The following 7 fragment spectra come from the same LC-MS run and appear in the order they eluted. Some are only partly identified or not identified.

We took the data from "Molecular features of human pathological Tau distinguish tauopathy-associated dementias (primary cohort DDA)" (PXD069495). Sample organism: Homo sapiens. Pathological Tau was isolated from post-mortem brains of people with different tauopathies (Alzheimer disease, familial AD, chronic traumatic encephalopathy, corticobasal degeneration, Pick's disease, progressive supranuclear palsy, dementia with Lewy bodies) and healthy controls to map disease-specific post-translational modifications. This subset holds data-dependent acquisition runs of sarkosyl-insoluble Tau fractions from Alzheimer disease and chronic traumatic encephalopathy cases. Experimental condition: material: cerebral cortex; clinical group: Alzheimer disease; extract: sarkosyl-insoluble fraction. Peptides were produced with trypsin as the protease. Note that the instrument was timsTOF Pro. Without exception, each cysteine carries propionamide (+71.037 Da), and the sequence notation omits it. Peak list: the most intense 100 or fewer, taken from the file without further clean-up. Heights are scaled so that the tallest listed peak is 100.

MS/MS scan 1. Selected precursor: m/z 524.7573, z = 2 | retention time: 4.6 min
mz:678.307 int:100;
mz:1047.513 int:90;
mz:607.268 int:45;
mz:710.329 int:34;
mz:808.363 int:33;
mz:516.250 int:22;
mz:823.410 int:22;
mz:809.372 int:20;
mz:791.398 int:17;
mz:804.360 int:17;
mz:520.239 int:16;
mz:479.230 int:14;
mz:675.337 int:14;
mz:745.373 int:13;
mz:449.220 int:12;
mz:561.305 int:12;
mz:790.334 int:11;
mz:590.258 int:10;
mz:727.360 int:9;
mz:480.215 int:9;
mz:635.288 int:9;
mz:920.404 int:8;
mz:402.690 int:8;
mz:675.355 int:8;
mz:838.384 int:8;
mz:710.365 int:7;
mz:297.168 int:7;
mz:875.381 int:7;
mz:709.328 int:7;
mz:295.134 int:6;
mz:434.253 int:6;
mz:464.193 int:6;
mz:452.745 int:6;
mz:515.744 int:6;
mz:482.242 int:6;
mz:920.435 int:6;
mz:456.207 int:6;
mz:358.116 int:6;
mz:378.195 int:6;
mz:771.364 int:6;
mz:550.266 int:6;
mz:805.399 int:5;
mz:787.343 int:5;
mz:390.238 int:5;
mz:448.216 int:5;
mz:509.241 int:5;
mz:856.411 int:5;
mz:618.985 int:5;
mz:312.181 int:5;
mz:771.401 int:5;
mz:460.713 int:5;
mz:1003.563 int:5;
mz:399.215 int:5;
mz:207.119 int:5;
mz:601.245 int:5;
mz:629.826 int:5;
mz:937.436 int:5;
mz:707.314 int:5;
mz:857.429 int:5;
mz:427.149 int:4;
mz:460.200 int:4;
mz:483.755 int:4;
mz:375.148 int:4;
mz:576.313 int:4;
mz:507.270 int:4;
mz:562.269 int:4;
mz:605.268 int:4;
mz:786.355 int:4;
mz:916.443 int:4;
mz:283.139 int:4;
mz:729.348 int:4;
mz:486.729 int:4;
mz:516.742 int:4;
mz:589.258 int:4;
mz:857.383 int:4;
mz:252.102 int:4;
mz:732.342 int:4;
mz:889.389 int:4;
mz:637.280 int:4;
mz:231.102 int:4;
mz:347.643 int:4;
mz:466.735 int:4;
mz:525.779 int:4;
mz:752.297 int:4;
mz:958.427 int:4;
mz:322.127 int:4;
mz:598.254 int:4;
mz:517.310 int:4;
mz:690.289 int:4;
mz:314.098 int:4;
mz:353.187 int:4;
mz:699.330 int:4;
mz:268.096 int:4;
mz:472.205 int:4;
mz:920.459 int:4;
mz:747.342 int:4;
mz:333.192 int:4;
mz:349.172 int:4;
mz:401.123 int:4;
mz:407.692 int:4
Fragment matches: no ion series assigned
Candidate: not identified

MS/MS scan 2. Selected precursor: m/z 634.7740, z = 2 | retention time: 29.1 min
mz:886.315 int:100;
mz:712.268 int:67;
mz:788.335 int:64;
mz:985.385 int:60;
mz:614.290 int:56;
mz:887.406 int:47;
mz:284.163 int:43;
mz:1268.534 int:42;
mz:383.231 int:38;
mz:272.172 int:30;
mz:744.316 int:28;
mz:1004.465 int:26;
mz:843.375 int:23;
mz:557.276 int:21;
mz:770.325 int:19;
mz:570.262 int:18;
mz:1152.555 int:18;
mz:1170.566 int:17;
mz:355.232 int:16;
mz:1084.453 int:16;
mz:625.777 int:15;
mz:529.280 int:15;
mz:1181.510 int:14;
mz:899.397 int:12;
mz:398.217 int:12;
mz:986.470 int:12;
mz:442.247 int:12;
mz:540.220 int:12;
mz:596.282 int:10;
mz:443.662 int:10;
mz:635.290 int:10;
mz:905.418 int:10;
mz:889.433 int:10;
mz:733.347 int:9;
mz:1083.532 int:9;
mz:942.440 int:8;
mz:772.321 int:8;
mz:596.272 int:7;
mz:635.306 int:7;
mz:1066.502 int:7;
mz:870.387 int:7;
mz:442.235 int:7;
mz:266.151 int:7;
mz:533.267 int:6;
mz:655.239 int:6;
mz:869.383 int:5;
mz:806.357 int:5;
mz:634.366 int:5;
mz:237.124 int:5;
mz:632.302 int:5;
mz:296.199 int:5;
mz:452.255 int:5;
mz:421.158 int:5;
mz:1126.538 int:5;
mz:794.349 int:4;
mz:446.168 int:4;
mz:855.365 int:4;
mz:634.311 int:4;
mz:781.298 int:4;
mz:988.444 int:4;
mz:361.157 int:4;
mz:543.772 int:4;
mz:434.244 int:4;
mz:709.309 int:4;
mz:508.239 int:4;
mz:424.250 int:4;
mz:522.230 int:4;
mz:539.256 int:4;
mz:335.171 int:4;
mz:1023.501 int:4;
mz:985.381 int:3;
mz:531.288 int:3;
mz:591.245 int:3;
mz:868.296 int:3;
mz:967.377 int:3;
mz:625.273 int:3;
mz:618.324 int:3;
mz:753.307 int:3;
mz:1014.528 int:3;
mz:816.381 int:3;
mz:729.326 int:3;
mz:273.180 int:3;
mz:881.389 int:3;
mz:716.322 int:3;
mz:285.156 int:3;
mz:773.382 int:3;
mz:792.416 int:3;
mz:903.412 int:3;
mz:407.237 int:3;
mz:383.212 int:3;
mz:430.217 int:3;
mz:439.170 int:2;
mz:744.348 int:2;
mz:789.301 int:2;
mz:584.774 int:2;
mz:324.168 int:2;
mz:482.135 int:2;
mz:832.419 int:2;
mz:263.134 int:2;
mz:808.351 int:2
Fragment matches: no ion series assigned
Candidate: no confident match

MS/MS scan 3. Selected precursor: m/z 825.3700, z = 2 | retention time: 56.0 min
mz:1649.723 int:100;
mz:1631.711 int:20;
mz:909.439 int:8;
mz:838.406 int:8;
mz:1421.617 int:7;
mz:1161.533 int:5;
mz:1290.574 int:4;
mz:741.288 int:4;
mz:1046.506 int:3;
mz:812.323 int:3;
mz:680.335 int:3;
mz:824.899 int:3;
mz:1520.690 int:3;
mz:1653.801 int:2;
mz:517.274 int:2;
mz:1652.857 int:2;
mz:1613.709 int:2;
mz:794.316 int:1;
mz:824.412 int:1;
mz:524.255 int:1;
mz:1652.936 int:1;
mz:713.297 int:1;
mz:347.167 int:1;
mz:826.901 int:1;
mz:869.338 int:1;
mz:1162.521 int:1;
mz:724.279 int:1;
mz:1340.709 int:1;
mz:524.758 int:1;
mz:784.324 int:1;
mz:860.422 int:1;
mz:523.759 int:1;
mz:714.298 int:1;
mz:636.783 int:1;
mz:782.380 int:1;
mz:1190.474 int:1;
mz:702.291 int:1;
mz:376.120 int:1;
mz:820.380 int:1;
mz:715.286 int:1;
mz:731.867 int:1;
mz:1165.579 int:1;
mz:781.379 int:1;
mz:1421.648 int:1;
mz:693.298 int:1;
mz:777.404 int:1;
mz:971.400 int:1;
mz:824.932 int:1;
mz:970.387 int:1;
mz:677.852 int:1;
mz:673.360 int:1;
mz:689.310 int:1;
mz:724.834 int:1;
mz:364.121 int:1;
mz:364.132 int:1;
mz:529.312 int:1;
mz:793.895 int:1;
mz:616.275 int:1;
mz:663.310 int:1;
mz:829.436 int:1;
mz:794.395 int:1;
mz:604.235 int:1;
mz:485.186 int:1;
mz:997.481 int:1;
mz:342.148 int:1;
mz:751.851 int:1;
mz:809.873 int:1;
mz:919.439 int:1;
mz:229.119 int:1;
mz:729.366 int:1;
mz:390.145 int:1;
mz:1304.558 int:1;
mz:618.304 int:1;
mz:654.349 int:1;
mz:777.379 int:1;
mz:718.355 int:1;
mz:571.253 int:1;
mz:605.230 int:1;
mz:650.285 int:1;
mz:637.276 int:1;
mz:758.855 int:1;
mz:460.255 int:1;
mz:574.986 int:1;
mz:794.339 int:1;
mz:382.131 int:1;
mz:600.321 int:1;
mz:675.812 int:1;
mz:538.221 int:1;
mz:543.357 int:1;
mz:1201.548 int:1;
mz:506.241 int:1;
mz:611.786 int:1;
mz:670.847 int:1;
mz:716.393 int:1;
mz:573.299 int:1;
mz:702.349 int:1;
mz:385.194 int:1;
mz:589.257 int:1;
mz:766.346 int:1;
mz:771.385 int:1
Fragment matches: no ion series assigned
Candidate: unassigned

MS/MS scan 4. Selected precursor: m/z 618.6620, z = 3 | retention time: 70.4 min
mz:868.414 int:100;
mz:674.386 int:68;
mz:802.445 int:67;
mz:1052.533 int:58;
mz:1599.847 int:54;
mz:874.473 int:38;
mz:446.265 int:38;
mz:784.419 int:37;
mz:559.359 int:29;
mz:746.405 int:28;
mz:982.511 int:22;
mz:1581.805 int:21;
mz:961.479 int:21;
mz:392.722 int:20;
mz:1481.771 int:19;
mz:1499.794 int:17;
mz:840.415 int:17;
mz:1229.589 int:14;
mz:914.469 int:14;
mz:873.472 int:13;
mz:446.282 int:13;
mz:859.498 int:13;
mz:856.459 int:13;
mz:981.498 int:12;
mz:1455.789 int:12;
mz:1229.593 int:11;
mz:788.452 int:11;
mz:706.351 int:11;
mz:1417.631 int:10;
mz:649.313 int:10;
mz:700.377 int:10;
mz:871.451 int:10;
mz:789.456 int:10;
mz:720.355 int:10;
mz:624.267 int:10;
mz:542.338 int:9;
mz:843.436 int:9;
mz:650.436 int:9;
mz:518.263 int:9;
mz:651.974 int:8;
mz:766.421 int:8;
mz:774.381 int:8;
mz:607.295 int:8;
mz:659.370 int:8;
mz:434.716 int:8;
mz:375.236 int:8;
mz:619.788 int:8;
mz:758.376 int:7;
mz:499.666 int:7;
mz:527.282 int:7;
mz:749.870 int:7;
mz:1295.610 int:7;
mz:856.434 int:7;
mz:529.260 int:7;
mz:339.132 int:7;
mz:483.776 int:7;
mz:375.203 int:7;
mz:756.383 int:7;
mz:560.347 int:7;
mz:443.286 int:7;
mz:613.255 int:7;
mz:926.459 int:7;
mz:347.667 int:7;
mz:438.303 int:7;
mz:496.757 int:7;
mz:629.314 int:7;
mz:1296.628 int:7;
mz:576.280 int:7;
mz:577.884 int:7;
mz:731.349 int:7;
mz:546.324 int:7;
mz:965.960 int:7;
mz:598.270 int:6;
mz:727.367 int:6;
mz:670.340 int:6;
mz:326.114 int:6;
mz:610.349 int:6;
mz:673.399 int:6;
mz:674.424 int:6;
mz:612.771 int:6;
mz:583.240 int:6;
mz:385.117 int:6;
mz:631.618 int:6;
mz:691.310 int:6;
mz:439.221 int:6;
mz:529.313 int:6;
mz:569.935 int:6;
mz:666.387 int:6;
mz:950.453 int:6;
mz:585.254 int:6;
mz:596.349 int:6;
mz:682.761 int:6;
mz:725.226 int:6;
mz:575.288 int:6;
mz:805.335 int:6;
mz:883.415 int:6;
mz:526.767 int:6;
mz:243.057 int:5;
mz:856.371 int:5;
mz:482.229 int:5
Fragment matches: no ion series assigned
Candidate: no peptide assigned

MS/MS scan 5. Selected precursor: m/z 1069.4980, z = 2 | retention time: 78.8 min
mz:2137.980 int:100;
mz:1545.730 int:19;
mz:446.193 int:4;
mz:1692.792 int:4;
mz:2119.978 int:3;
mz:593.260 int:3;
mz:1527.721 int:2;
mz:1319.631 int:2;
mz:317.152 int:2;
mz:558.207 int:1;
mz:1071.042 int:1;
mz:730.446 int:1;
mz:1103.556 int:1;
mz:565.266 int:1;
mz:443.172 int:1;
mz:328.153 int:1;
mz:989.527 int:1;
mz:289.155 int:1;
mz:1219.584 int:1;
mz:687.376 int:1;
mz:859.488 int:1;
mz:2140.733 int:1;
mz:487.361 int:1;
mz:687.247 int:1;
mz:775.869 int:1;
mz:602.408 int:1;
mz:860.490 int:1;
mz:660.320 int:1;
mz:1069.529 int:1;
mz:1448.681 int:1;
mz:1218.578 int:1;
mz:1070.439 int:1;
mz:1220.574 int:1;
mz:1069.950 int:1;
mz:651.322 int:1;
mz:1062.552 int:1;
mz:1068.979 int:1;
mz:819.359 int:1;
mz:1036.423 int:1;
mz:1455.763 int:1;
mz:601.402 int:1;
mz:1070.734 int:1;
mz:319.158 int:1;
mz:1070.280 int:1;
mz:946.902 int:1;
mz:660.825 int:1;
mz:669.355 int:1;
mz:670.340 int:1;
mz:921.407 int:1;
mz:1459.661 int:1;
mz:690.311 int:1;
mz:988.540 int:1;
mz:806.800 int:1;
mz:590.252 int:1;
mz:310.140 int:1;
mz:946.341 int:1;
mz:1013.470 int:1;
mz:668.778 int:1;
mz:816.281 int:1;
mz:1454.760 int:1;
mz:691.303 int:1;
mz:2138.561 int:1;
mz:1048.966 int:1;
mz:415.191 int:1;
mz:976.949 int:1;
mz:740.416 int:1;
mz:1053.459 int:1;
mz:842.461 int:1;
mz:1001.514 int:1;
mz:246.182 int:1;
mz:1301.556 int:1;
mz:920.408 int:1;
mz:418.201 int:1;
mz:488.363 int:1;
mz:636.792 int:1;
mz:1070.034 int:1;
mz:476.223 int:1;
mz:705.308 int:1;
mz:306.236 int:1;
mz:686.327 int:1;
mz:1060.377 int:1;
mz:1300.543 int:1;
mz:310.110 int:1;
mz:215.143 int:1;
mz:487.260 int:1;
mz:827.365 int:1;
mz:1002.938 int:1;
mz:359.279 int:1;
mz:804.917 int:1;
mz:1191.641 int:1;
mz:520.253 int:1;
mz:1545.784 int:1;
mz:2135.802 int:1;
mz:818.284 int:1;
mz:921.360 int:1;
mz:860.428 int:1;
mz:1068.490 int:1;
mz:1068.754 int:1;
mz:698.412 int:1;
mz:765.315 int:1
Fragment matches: no ion series assigned
Candidate: unassigned

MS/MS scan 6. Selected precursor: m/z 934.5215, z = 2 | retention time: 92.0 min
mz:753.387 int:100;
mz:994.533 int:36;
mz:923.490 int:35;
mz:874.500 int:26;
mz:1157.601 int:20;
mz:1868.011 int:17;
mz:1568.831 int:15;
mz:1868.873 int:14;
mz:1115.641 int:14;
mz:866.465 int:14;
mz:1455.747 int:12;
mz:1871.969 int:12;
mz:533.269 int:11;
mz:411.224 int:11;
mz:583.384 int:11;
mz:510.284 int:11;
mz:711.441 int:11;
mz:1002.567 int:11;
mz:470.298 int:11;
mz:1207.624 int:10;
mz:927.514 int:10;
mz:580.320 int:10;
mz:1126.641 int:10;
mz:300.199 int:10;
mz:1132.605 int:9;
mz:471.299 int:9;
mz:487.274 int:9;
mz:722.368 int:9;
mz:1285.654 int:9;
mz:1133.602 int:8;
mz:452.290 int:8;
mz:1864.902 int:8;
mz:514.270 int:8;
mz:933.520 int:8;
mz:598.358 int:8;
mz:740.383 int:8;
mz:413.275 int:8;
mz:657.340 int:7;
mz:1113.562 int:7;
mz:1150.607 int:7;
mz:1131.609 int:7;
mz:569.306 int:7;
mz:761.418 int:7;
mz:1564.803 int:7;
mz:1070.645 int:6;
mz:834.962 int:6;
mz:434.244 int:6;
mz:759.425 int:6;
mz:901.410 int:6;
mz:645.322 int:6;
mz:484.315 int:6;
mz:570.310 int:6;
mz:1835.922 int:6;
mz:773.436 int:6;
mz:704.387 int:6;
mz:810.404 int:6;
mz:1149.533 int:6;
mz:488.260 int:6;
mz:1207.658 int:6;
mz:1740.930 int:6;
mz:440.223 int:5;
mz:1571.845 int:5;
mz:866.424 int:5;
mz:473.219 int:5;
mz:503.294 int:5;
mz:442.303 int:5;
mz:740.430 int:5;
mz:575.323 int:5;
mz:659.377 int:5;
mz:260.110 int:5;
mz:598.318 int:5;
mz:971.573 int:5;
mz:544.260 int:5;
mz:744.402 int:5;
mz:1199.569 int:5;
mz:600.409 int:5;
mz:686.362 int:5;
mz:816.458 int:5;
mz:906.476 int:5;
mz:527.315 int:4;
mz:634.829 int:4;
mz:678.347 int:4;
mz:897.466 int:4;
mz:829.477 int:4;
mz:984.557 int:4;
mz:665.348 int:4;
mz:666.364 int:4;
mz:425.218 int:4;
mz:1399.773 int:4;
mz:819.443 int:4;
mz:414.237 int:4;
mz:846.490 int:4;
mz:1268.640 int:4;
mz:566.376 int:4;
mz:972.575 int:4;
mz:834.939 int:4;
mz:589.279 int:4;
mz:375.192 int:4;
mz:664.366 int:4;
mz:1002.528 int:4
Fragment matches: no ion series assigned
Candidate: unknown

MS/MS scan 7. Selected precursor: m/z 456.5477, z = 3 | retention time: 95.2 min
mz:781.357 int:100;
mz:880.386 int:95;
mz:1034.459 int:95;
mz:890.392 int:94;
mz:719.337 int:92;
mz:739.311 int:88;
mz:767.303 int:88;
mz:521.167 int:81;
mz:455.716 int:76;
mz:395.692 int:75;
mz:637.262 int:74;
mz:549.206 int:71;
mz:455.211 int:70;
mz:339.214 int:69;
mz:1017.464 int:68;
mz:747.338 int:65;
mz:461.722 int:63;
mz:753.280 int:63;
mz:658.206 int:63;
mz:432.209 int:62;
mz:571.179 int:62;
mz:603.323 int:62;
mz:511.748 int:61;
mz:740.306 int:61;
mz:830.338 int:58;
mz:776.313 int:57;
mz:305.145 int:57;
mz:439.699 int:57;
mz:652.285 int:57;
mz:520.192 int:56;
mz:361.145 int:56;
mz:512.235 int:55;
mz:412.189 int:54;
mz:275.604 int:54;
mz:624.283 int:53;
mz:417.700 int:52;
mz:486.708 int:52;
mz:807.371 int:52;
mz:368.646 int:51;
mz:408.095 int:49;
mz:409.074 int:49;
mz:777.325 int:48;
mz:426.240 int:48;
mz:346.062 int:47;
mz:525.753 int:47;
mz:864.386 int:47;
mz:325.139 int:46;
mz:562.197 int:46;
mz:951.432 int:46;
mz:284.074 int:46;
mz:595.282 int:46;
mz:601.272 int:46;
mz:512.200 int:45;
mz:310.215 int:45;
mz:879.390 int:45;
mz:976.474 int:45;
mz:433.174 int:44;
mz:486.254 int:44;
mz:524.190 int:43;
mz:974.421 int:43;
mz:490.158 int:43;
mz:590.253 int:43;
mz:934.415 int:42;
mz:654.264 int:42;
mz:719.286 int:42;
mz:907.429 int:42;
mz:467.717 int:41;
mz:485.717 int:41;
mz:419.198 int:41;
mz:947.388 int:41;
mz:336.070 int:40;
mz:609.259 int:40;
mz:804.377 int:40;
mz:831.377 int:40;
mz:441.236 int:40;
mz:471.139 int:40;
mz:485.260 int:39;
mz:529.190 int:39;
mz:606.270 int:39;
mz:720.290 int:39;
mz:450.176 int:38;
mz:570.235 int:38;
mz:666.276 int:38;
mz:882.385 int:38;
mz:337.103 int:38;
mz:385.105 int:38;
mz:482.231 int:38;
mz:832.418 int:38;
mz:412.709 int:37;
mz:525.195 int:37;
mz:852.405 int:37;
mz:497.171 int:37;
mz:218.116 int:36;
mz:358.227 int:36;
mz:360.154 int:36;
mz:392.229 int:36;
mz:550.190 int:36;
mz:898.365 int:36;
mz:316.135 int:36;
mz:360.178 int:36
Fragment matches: no ion series assigned
Candidate: no confident match